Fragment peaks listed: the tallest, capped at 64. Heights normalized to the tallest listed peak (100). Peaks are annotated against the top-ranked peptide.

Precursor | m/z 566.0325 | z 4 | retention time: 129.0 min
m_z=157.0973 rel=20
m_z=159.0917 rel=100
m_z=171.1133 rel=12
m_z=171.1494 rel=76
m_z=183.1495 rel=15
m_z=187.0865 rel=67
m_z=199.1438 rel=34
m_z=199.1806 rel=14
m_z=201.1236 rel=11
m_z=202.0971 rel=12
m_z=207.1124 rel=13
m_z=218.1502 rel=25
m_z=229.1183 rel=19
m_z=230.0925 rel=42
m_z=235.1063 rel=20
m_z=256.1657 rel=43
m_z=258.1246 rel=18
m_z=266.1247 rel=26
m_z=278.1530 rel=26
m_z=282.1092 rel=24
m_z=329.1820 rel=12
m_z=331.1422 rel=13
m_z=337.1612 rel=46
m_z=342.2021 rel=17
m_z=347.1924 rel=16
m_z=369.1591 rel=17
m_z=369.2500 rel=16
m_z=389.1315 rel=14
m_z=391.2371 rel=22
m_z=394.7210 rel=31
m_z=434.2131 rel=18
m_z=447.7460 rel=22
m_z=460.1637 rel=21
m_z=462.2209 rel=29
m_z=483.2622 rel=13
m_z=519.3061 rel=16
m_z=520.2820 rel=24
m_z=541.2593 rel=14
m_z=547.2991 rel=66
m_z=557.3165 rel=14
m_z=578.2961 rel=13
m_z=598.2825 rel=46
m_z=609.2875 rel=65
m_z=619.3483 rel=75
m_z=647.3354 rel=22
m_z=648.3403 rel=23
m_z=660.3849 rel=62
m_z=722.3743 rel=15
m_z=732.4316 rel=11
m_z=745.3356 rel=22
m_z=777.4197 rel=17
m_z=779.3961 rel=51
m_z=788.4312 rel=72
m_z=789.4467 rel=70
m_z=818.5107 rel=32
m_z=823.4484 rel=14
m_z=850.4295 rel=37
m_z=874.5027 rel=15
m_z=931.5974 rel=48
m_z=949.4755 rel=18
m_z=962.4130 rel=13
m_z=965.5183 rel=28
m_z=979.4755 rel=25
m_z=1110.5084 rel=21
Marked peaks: W immonium 159.0917, y2-NH3 201.1236, y2 218.1502, b3 266.1247, y3-H2O 329.1820, b4 337.1612, y3 347.1924, b5 434.2131, b9++ 447.7460, y4 462.2209, b10++ 483.2622, a6 519.3061, b6 547.2991, y5 609.2875, b7 660.3849, y6 722.3743, y7 779.3961, b8 823.4484, y8 850.4295, b10 965.5183, y9 979.4755, y10 1110.5084
Best candidate: GHAAPILYAAWMEAGLFDEAK, probability 99%
Chemical formula: C105H153N25O29S; Monoisotopic mass: 2260.0987 Da; Bond coverage: 17 of 20; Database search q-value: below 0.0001; Protein: transketolase (NEMVEDRAFT_v1g162417, A7RT86); Location: 77-97; Species: Nematostella vectensis; Neutral mass: 2260.101 Da; Stretches of unproven order: G1-A3, A20-K21
Looks chimeric with: DPSIQGFC[+57.0215]GIVEIMK (3+, m/z 565.28): y2 278.1530, y3 391.2371, y4 520.2820, b5 541.2593, b6 598.2825, y5 619.3483, y6 732.4316

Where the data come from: Sample organism: Nematostella vectensis. The digesting enzyme was trypsin. Instrument: Q Exactive, HCD.